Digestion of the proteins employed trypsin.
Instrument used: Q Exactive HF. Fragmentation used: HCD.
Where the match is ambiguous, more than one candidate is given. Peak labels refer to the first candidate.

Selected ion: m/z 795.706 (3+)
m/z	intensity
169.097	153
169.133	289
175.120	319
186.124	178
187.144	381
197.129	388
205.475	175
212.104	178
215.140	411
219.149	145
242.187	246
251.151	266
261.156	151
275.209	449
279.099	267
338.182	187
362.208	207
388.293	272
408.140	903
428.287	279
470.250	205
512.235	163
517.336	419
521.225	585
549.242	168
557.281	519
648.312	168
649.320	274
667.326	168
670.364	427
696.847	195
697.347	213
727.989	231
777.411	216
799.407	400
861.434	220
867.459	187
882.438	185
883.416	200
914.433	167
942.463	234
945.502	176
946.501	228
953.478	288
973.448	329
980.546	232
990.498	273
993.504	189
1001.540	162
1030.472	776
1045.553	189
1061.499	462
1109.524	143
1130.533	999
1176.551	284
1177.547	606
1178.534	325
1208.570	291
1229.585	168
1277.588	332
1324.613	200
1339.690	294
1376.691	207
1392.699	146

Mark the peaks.
- y1, 175.120
- y4, 470.250
- y5, 557.281
- y6, 670.364
- y7, 799.407
- y8, 973.448
- y9, 1030.472
- y10, 1177.547
- y11, 1324.613
- b2, 197.129
- b9, 914.433
- b10, 1061.499
- b11, 1208.570
- a2, 169.133

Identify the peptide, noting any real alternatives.
VPAPVTM[Oxidation]DSFFFGC[Propionamide]ELSGHTR
Certainty: 90%

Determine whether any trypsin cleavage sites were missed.
None were missed.

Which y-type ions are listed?
y1, y4, y5, y6, y7, y8, y9, y10 and y11.

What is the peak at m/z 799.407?
m/z 799.407 = y7; the last 7 residues (ELSGHTR), charge 1+.